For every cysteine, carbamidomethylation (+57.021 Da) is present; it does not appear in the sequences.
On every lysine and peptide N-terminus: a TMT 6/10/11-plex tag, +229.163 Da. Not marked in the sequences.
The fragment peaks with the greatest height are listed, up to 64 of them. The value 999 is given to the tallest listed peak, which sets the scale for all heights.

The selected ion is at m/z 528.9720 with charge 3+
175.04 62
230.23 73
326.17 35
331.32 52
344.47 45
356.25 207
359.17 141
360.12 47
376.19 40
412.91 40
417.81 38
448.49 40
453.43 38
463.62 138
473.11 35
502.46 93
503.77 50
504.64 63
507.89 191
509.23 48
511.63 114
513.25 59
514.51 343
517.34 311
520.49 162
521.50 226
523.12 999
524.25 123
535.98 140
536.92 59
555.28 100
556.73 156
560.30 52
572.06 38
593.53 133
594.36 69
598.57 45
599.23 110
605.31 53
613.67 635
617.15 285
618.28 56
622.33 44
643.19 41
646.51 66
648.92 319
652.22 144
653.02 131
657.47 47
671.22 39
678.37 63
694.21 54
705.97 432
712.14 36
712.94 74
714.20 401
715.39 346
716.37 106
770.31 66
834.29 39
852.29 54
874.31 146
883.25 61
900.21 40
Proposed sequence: EPVRGTVGSIANR (prob. 99%)
Modified residues: only the fixed ones
Mass error: -0.3 ppm
Bond coverage: 8 of 12
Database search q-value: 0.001
Source protein: Microtubule-associated protein 1S (Map1s, Q8C052)
Protein positions: 475-487
Organism: Mus musculus
Measured neutral mass: 1583.894 Da
Residues the ladder does not order: P2-V3, G5-V7, I10-A11
Fragment assignments: 175.04 (y1), 473.11 (y4), 560.30 (y5), 617.15 (y6), 874.31 (y9), 359.17 (b1), 555.28 (b3), 356.25 (b4^2+), 513.25 (b8^2+), 648.92 (b11^2+), 705.97 (b12^2+), 599.23 (y6-18), 613.67 (y12^2+ or b10^2+), 523.12 (p-18^3+), 618.28 (y6 isotope)

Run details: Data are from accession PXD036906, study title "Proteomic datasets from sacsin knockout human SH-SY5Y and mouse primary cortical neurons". Species: Mus musculus. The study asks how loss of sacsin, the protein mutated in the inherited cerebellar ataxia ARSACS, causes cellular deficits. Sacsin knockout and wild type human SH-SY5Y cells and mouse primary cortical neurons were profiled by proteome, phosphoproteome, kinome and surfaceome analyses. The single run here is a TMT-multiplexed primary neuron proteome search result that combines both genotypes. The sample was digested using trypsin. The data were collected using CID fragmentation. Low-resolution MS/MS; allow 0.5 m/z on fragment masses.